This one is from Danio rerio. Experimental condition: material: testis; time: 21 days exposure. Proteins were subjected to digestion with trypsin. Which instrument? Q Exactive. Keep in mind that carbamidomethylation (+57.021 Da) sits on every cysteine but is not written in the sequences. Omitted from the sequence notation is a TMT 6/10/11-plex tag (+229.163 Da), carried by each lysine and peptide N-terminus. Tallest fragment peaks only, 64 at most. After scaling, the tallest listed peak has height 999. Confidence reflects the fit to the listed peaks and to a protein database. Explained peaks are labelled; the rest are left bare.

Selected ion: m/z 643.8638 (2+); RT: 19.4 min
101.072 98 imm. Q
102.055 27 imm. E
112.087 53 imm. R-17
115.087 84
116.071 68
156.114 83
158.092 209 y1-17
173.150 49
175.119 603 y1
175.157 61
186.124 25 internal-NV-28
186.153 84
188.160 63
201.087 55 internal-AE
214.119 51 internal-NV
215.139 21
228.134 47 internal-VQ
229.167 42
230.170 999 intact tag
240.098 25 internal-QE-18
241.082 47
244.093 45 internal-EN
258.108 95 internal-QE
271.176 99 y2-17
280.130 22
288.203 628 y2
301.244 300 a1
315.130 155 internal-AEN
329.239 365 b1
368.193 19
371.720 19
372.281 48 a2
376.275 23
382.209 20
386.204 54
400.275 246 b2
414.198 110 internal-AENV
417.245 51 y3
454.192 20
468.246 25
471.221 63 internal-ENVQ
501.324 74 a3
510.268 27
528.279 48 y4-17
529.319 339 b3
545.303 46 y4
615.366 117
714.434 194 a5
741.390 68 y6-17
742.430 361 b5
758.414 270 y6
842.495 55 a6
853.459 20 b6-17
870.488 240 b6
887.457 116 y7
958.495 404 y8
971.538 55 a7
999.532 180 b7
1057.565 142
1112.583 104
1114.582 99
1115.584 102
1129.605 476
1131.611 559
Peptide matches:
1. VAENVQELR (prob. 0.99)
Molecular formula: C52[13C]4H96N15[15N]O18
Monoisotopic mass: 1285.7193 Da
Matched intensity: 74%
Organism: Danio rerio